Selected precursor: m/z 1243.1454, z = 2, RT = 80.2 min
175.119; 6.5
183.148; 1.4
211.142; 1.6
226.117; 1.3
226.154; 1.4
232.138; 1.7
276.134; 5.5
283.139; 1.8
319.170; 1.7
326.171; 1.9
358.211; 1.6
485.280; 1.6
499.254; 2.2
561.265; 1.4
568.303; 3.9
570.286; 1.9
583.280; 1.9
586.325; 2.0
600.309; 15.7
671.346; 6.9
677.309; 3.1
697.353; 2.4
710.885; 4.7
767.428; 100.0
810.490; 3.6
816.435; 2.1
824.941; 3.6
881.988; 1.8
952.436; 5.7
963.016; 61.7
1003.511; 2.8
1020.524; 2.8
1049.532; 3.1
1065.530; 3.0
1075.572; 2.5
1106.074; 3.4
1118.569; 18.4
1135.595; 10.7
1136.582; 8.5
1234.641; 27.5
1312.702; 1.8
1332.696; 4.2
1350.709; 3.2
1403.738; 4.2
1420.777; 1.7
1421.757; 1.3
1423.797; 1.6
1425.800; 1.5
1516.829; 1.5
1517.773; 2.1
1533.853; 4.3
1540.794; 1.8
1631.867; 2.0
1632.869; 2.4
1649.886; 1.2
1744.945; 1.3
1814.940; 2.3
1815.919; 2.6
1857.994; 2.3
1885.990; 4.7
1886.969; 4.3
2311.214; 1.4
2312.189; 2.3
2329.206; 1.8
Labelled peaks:
y1+ +R	175.119
y2+ +G	232.138
y3+ +S	319.170
y6+ +PPS	600.309
y7+ +A	671.346
y11+	1135.595
y11++	568.303
y14+ +AIT	1420.777
y14++	710.885
y15+ +I	1533.853
y15++	767.428
y16++ +D	824.941
y18++ +YL	963.016
y19++ +D	1020.524
b2+ +FQ	276.134
b5+ +IGD	561.265
b8+ +YLD	952.436
b9+ +I	1065.530
b16+	1814.940
b17+ +A	1885.990
y6-NH3+	583.280
y14-NH3+	1403.738
y15-NH3+	1516.829
y16-NH3+	1631.867
y16-NH3++	816.435
y17-NH3+	1744.945
b12-H2O+	1332.696
a17+	1857.994
p-NH3++	1234.641
y16-NH3+ iso1	1632.869
Peptide matches: {"FQIGDYLDIAITPPNRAPPSSGR": "very strong"}
PTMs: none | Calculated monoisotopic mass: 2484.2761 Da | Mass error: +0.1 ppm | Bond coverage: 12 of 22 | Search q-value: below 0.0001 | Stretches of unproven order: F1-Q2, I3-G4, Y6-L7, A10-T12, P13-R16, P18-S20

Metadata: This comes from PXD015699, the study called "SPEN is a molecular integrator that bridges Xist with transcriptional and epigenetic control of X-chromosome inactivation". The sample comes from Mus musculus. The proteins were cleaved with trypsin. Instrument = Q Exactive HF-X; fragmentation = HCD.